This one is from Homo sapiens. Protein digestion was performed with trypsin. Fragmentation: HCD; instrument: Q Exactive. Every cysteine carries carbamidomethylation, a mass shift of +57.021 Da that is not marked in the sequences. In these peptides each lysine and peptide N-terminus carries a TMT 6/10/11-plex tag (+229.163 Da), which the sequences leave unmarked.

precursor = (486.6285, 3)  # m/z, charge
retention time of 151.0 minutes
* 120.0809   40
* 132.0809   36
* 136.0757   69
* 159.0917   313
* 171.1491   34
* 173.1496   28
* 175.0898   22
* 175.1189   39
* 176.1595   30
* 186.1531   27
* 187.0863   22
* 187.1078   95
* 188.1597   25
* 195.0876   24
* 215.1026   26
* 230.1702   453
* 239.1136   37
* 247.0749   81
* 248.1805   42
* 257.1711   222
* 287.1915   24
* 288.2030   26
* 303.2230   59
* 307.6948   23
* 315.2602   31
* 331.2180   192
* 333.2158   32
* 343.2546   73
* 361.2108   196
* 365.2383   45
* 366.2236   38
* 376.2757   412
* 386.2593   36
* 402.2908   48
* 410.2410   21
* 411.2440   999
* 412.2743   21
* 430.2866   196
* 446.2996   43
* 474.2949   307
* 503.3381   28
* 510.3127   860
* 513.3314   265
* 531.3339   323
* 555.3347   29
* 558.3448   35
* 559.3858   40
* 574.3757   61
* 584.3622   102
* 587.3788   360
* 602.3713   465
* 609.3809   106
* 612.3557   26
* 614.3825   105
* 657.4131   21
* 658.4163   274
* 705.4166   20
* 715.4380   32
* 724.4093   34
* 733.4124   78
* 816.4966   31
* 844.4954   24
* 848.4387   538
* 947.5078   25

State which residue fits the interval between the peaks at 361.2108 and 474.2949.
Delta = 113.0841; match: leucine or isoleucine (L/I) (residue mass 113.0841).

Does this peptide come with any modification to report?
No, there is none to report.

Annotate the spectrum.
[(159.0917, "immonium W"), (230.1702, "intact tag"), (257.1711, "y2^2+"), (307.6948, "y3^2+"), (333.2158, "a1"), (361.2108, "b1"), (376.2757, "y1"), (446.2996, "a2"), (474.2949, "b2"), (513.3314, "y2"), (559.3858, "a3"), (587.3788, "b3"), (614.3825, "y3"), (658.4163, "b4"), (816.4966, "a5"), (844.4954, "b5")]

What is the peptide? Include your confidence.
MLLAWTHK
Confidence: 99%

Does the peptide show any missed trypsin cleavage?
Count: 0.